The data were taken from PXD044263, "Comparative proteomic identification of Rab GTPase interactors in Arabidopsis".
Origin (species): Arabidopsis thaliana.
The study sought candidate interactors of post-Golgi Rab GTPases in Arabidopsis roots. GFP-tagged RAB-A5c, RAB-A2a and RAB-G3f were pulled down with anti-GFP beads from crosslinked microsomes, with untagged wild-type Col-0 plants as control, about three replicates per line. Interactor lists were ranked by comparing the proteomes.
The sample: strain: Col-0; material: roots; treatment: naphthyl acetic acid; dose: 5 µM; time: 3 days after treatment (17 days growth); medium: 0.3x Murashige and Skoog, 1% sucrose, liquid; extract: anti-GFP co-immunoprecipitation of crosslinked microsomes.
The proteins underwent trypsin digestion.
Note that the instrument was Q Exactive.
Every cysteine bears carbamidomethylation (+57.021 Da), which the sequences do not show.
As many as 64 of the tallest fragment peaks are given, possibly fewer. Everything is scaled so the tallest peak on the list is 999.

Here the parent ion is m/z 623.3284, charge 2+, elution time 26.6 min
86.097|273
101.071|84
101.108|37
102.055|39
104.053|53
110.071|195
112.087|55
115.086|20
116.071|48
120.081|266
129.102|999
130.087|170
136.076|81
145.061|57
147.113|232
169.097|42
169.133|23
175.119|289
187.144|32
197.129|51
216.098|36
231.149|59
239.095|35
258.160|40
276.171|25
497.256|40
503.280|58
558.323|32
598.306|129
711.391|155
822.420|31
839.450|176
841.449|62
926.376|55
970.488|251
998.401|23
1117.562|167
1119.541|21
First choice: KFMQLTNAHR, 99%
Modifications: none; Chemical formula: C54H88N18O14S; Calculated monoisotopic mass: 1244.6448 Da; Precursor mass error: -2.1 ppm; Share of listed intensity explained: 52%; Bond coverage: 7 of 9; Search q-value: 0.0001; Observed mass: 1244.642 Da; Order taken from the database: N7-H9
Peak labels: 175.119 [y1], 86.097 [imm. L/I], 120.081 [imm. F], 970.488 [y8], 110.071 [imm. H], 839.450 [y7], 1117.562 [y9], 711.391 [y6], 598.306 [y5], 101.071 [imm. Q], 112.087 [imm. R-NH3], 104.053 [imm. M], 497.256 [y4], 258.160 [b2-H2O], 101.108 [a1], 216.098 [internal-TN], 822.420 [y7-NH3], 276.171 [b2]